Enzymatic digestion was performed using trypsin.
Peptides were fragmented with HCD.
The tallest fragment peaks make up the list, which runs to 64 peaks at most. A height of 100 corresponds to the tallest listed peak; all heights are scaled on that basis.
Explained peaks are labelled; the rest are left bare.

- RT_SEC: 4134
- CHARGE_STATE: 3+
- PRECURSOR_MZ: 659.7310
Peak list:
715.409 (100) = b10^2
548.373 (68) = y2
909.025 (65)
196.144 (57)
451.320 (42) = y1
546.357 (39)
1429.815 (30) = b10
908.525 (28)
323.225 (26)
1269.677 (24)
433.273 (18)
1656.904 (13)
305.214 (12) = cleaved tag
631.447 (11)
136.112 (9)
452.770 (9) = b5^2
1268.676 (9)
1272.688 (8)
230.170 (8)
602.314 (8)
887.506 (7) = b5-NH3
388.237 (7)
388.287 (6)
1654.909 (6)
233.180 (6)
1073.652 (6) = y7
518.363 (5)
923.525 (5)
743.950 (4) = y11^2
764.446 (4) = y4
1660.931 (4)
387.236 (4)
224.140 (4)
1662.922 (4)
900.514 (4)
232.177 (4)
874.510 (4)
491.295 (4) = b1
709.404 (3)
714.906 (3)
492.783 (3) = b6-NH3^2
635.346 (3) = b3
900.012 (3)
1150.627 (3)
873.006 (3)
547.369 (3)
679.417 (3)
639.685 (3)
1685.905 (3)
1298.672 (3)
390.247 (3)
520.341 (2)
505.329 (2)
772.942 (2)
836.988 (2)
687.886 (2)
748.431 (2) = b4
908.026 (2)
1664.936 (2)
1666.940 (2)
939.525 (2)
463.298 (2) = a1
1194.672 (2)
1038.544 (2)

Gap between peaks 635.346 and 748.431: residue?
A gap of 113.085 fits leucine or isoleucine (L/I), residue mass 113.084.

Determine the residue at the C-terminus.
It is lysine (K).

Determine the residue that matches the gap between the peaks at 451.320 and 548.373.
The observed gap, 97.053, agrees with the residue mass of proline (P), 97.053.

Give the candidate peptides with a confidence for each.
  [+304.2071]-WSGIRPLVTDPK[+304.2071], probability 0.99

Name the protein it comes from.
Glycerol-3-phosphate dehydrogenase, mitochondrial (Gpd2, Q64521), residues 398 to 409.

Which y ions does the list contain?
y1, y2, y4, y7 and y11.

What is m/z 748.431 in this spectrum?
Assignment for m/z 748.431: b4, i.e. the first 4 residues (WSGI), charge 1+.

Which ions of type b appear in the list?
b1, b3, b4, b5 and b10.